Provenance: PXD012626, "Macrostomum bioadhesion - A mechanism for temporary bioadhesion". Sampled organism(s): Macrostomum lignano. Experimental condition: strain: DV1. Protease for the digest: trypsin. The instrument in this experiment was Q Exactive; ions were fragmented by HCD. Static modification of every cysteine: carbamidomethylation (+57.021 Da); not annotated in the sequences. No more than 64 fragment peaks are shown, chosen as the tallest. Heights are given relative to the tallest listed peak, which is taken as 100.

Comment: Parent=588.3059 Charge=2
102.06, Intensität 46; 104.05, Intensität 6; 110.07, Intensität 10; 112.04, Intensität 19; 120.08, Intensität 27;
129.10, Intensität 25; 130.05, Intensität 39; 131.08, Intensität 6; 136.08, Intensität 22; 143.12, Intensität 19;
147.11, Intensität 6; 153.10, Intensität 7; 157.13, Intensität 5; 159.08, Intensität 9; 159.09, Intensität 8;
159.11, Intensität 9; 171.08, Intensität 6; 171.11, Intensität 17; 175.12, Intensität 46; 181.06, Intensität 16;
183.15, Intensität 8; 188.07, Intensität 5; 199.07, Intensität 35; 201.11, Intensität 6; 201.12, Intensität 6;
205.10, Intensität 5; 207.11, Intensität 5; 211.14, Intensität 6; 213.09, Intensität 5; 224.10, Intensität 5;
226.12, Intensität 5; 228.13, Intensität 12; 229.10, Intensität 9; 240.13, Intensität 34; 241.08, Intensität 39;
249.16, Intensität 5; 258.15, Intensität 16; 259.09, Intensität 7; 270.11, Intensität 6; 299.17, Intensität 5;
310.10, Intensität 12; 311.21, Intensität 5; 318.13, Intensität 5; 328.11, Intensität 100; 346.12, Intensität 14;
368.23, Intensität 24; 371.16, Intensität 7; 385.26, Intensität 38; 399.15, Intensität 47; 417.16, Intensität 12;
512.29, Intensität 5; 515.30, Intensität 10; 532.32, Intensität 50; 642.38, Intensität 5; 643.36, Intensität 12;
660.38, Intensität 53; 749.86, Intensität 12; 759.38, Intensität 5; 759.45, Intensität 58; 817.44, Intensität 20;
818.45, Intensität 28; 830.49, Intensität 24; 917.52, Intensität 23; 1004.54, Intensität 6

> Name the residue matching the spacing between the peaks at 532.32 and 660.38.
Gap of 128.06 observed, consistent with residue mass 128.06 for glutamine (Q).

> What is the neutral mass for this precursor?
The value is 1174.597 Da, the product of (m/z − 1.00728) and 2.

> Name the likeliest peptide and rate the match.
#1 [Acetyl]-SESAVQFPLR (prob. 99%)

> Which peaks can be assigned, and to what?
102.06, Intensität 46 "a(1)"; 104.05, Intensität 6 "?"; 110.07, Intensität 10 "?"; 112.04, Intensität 19 "?"; 120.08, Intensität 27 "immonium F";
129.10, Intensität 25 "?"; 130.05, Intensität 39 "b(1)"; 131.08, Intensität 6 "int. SA-CO"; 136.08, Intensität 22 "?"; 143.12, Intensität 19 "int. AV-CO";
147.11, Intensität 6 "?"; 153.10, Intensität 7 "?"; 157.13, Intensität 5 "?"; 159.08, Intensität 9 "int. SA"; 159.09, Intensität 8 "?";
159.11, Intensität 9 "?"; 171.08, Intensität 6 "?"; 171.11, Intensität 17 "int. AV"; 175.12, Intensität 46 "y(1)"; 181.06, Intensität 16 "?";
183.15, Intensität 8 "int. PL-CO"; 188.07, Intensität 5 "?"; 199.07, Intensität 35 "?"; 201.11, Intensität 6 "?"; 201.12, Intensität 6 "?";
205.10, Intensität 5 "?"; 207.11, Intensität 5 "?"; 211.14, Intensität 6 "int. PL"; 213.09, Intensität 5 "?"; 224.10, Intensität 5 "?";
226.12, Intensität 5 "?"; 228.13, Intensität 12 "int. VQ"; 229.10, Intensität 9 "?"; 240.13, Intensität 34 "int. SAV-H2O"; 241.08, Intensität 39 "b(2)-H2O";
249.16, Intensität 5 "?"; 258.15, Intensität 16 "int. SAV"; 259.09, Intensität 7 "b(2)"; 270.11, Intensität 6 "?"; 299.17, Intensität 5 "int. AVQ";
310.10, Intensität 12 "?"; 311.21, Intensität 5 "?"; 318.13, Intensität 5 "a(3)"; 328.11, Intensität 100 "b(3)-H2O"; 346.12, Intensität 14 "b(3)";
368.23, Intensität 24 "y(3)-NH3"; 371.16, Intensität 7 "?"; 385.26, Intensität 38 "y(3)"; 399.15, Intensität 47 "b(4)-H2O"; 417.16, Intensität 12 "b(4)";
512.29, Intensität 5 "?"; 515.30, Intensität 10 "y(4)-NH3"; 532.32, Intensität 50 "y(4)"; 642.38, Intensität 5 "?"; 643.36, Intensität 12 "y(5)-NH3";
660.38, Intensität 53 "y(5)"; 749.86, Intensität 12 "?"; 759.38, Intensität 5 "?"; 759.45, Intensität 58 "y(6)"; 817.44, Intensität 20 "?";
818.45, Intensität 28 "?"; 830.49, Intensität 24 "y(7)"; 917.52, Intensität 23 "y(8)"; 1004.54, Intensität 6 "?"

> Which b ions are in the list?
b1, b2, b3 and b4.